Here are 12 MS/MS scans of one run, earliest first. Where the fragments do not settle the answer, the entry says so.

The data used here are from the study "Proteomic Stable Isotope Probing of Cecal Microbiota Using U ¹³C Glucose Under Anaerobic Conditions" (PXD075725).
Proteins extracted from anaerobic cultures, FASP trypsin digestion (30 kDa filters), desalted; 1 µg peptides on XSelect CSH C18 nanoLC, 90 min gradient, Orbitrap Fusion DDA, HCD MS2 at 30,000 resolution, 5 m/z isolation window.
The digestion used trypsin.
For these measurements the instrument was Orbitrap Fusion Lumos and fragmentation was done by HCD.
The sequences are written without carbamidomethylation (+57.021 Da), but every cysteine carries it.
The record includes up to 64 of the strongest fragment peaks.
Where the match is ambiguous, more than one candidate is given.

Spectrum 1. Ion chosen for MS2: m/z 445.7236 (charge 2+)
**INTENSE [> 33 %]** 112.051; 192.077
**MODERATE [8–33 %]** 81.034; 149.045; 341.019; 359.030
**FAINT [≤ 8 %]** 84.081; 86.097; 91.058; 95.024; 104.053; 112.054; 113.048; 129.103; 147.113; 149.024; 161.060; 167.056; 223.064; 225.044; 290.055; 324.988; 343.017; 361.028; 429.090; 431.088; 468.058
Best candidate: no peptide assigned

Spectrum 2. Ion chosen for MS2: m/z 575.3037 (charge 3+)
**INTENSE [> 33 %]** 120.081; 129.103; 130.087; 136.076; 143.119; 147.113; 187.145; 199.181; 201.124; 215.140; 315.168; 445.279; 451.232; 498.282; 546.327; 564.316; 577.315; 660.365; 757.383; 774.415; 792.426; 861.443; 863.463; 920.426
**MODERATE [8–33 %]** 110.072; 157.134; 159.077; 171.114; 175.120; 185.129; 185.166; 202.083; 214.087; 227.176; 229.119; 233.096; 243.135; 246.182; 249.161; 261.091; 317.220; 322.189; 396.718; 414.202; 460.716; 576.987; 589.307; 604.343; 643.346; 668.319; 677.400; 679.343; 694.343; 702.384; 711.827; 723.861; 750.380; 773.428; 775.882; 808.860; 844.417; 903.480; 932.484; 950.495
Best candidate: LAHEILDAANNTGASVK
Match confidence: 0.75
Matched peaks: 110.07 immonium H; 129.10 y1-H2O+; 130.09 y1-NH3+; 147.11 y1+; 157.13 a2+; 185.13 b2+; 246.18 y2+; 315.17 int. GASV; 322.19 b3+; 396.72 b7++; 451.23 b4+; 564.32 b5+; 677.40 b6+; 774.42 b7-H2O+; 792.43 b7+; 844.42 y9-NH3+; 861.44 y9+; 863.46 b8+; 932.48 y10+

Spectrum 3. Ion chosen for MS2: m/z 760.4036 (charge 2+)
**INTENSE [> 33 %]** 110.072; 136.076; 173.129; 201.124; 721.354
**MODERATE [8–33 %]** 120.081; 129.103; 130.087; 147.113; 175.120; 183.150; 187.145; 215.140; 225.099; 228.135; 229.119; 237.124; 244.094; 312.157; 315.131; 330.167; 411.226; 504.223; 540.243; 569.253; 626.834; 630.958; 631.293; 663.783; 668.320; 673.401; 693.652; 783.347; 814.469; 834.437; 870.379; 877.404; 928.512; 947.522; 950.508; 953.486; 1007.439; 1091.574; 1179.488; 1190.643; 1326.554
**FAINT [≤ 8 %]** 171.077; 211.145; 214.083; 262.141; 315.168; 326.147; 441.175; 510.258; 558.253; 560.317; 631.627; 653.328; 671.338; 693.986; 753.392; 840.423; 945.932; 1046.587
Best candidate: unassigned

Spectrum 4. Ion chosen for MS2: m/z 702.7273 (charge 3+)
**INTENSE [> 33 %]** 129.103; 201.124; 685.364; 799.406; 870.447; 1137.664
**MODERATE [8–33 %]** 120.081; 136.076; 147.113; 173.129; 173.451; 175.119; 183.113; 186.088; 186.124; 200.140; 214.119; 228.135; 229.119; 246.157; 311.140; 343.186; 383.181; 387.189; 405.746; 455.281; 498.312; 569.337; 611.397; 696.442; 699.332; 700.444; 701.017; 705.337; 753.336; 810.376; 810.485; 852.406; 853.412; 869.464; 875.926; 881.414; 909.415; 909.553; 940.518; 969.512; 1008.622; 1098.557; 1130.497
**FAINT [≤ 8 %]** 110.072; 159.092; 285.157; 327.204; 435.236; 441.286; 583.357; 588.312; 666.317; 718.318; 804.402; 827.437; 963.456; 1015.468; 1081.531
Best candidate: VKNIQINVVEVANPNLDAR
Match confidence: 0.99
Mods: none
Error: +0.4 ppm
Order taken from the database: V1-Q5, N15-D17
Matched peaks: 175.12 y1+; 186.09 int. AN; 186.12 int. NV-CO; 200.14 int. NI-CO; 201.12 int. VE-CO; 214.12 int. NV; 228.14 int. NI; 229.12 int. VE; 246.16 y2+; 285.16 int. VAN; 327.20 int. INV; 343.19 y6++; 405.75 b7++; 455.28 b8++; 569.34 b10++; 583.36 b5+; 588.31 y5+; 685.36 y6+; 696.44 b6+; 799.41 y7+; 810.49 b7+; 853.41 y8-NH3+; 870.45 y8+; 909.55 b8+; 969.51 y9+; 1008.62 b9+; 1081.53 y10-NH3+; 1098.56 y10+; 1137.66 b10+

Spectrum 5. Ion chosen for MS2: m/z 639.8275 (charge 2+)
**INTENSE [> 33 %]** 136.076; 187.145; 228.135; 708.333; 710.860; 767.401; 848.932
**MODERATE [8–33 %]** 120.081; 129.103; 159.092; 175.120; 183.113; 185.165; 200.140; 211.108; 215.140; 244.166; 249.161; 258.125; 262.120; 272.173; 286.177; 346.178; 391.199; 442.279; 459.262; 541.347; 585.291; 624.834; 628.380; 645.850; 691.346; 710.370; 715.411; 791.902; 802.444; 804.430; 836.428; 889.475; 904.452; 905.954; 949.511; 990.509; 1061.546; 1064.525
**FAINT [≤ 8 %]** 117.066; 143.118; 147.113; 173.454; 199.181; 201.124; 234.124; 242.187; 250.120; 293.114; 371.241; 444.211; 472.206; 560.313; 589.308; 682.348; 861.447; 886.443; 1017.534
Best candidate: FNINNLEWTK
Match confidence: 0.45
Matched peaks: 120.08 immonium F; 129.10 y1-H2O+; 147.11 y1+; 159.09 immonium W; 234.12 a2+; 262.12 b2+; 444.21 y7-NH3++; 886.44 y7-H2O+; 904.45 y7+; 1017.53 y8+

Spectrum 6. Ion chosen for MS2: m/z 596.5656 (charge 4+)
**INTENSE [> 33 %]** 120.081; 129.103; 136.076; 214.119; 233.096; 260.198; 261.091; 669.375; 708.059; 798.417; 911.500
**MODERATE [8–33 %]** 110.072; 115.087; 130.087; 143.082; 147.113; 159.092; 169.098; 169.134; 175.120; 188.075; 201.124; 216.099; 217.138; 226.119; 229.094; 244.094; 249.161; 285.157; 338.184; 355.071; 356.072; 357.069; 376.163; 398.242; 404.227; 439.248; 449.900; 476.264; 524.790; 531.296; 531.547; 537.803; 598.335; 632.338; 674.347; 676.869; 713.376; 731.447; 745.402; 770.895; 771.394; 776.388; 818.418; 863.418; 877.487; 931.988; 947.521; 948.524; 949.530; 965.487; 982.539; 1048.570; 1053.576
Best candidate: MEPQKLDELLHPVFDKSDIK selected as M+1
Match confidence: 0.90
Mods: none
Order taken from the database: M1-E2, P3-H11, V13-D18
Matched peaks: 110.07 immonium H; 120.08 immonium F; 129.10 y1-H2O+; 130.09 y1-NH3+; 147.11 y1+; 233.10 a2+; 260.20 y2+; 261.09 b2+; 476.26 y8++; 524.79 y9++; 531.30 y18++++; 531.55 y18++++ M+1; 708.06 y18+++; 1048.57 y9+

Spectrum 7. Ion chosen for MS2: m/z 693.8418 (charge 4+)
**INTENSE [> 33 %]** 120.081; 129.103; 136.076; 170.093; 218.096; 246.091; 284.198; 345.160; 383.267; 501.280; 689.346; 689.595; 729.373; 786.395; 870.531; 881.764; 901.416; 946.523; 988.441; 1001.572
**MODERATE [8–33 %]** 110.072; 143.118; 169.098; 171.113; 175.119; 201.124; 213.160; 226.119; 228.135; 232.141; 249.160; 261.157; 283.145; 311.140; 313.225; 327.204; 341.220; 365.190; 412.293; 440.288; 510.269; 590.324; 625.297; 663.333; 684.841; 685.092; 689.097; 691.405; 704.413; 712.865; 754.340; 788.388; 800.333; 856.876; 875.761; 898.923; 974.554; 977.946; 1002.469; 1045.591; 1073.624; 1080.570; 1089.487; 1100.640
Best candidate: KPAIFFIN(deam)KLDEEHTSFEDAYTR
Match confidence: 0.70
Competing matches: KPAIFFINKLDEEHTSFEDAYTR selected as M+1 0.05
The 1 Da shift has two readings: isotope or deamidation.
Matched peaks (first sequence): 110.07 immonium H; 120.08 immonium F; 136.08 immonium Y; 175.12 y1+; 510.27 y4+; 625.30 y5+; 689.35 precursor-H2O++++; 689.60 precursor-NH3++++; 704.41 b6+; 754.34 y6+; 800.33 y13++; 856.88 y14++; 988.44 y8+; 1089.49 y9+

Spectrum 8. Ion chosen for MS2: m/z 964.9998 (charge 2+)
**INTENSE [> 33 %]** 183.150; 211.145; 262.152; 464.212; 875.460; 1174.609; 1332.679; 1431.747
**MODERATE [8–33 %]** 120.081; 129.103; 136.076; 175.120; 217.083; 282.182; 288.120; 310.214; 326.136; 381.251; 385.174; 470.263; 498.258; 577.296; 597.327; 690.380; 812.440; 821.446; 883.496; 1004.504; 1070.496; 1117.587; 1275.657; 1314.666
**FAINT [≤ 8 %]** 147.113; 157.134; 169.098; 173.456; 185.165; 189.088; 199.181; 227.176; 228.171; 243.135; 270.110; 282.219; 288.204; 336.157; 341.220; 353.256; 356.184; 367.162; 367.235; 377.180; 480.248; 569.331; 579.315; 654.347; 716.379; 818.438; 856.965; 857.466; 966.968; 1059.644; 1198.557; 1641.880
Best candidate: SEAPIVGTGLEGQLISDSR
Match confidence: 0.75
Matched peaks: 169.10 int. AP; 175.12 y1+; 183.15 int. PI-CO; 189.09 a2+; 199.18 int. LI-CO; 211.15 int. PI; 217.08 b2+; 227.18 int. LI; 243.14 int. LE; 262.15 y2+; 270.11 b3-H2O+; 282.18 int. API; 288.12 b3+; 310.21 int. PIV; 367.16 b4-H2O+; 367.24 int. PIVG; 377.18 y3+; 381.25 int. APIV; 385.17 b4+; 464.21 y4+; 470.26 a5+; 480.25 b5-H2O+; 498.26 b5+; 569.33 a6+; 577.30 y5+; 579.32 b6-H2O+; 597.33 b6+; 654.35 b7+; 690.38 y6+; 716.38 y14++; 812.44 y16-H2O++; 818.44 y7+; 821.45 y16++; 856.97 y17++; 857.47 y17++ M+1; 875.46 y8+; 1004.50 y9+; 1117.59 y10+; 1174.61 y11+; 1275.66 y12+; 1314.67 y13-H2O+; 1332.68 y13+; 1431.75 y14+; 1641.88 y16+

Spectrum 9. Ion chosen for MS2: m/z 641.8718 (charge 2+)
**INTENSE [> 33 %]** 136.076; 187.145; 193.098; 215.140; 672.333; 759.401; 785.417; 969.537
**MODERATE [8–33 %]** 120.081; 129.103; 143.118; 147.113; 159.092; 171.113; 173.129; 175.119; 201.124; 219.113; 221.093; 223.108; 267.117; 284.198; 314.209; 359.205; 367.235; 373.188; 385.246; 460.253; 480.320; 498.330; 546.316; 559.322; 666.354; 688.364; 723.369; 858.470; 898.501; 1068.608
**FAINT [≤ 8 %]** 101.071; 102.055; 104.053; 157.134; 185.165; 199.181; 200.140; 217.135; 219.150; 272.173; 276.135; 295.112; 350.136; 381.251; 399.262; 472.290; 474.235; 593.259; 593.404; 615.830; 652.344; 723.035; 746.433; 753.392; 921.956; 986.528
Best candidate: TIVALLPDLGDR
Match confidence: 0.75
Matched peaks: 143.12 int. VA-CO; 171.11 int. VA; 175.12 y1+; 187.15 a2+; 215.14 b2+; 284.20 int. IVA; 314.21 b3+; 367.24 b4-H2O+; 385.25 b4+; 460.25 y4+; 480.32 b5-H2O+; 498.33 b5+; 593.40 b6-H2O+; 672.33 y6+; 785.42 y7+; 898.50 y8+; 969.54 y9+; 1068.61 y10+

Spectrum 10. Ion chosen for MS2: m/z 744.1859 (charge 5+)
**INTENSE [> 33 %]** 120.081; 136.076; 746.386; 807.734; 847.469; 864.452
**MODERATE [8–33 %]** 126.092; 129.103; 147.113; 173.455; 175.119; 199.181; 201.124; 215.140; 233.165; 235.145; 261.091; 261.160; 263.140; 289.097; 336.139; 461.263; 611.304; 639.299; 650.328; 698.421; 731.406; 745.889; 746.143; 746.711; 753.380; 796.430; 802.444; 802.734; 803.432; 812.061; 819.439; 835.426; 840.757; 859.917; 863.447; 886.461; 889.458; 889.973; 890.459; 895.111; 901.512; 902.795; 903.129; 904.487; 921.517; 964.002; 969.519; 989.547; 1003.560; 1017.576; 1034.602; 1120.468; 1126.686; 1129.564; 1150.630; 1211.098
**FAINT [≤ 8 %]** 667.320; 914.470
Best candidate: GPLGAALLNNLYVYN(deam)GAEHGHEANNPTVIDINKVK
Match confidence: 0.45
Competing matches: GPLGAALLNNLYVYNGAEHGHEAN(deam)NPTVIDINKVK 0.05
These differ only in where the modification sits.
Matched peaks (first sequence): 129.10 y1-H2O+; 136.08 immonium Y; 147.11 y1+; 698.42 y6-H2O+; 753.38 y21+++; 807.73 y22+++; 840.76 y23+++; 895.11 y24+++; 904.49 b10-NH3+; 921.52 b10+; 1017.58 b11-NH3+; 1034.60 b11+; 1126.69 y10+; 1129.56 y21++; 1211.10 y22++

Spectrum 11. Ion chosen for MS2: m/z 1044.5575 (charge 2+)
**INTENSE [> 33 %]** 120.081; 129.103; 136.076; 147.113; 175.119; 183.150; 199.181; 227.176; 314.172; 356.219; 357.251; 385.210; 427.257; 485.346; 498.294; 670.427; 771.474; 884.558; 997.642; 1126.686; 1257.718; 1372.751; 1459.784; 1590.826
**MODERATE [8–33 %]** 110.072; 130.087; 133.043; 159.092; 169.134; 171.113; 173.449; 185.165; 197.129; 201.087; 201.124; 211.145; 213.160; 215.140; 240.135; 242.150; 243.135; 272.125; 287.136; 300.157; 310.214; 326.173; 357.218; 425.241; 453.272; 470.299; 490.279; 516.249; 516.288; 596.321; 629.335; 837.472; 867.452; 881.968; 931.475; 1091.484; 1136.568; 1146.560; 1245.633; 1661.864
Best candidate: VLE(me)AAMSDMELITGQKPIK
Match confidence: 0.30
Matched peaks: 129.10 y1-H2O+; 130.09 y1-NH3+; 147.11 y1+; 183.15 int. PI-CO; 185.17 a2+; 197.13 int. IT-H2O; 199.18 int. LI-CO; 211.15 int. PI; 213.16 b2+; 215.14 int. IT; 227.18 int. LI; 243.14 int. EL; 287.14 int. TGQ; 356.22 b3+; 357.25 y3+; 427.26 b4+; 470.30 a5+; 485.35 y4+; 498.29 b5+; 629.34 b6+; 670.43 y6+; 771.47 y7+; 884.56 y8+; 997.64 y9+; 1091.48 b10+; 1126.69 y10+; 1257.72 y11+; 1372.75 y12+; 1459.78 y13+; 1590.83 y14+; 1661.86 y15+

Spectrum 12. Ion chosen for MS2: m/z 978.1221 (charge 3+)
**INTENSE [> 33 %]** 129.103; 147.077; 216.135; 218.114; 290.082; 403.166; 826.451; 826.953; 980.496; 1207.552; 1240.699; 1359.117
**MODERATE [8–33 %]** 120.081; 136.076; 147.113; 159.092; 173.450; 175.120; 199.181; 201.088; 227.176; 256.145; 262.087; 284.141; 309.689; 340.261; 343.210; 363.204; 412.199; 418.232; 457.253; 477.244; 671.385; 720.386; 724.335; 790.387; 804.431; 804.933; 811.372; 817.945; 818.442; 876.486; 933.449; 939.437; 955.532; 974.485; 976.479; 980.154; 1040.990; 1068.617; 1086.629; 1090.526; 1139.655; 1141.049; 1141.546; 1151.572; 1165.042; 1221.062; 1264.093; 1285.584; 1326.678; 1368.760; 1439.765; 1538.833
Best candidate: CELISELEDGHITTYTQGAFTDLCR selected as M+3
Match confidence: 0.75
Matched peaks: 120.08 immonium F; 136.08 immonium Y; 175.12 y1+; 262.09 a2+; 290.08 b2+; 403.17 b3+; 811.37 y6+; 939.44 y8+; 1207.55 y21++; 1264.09 y22++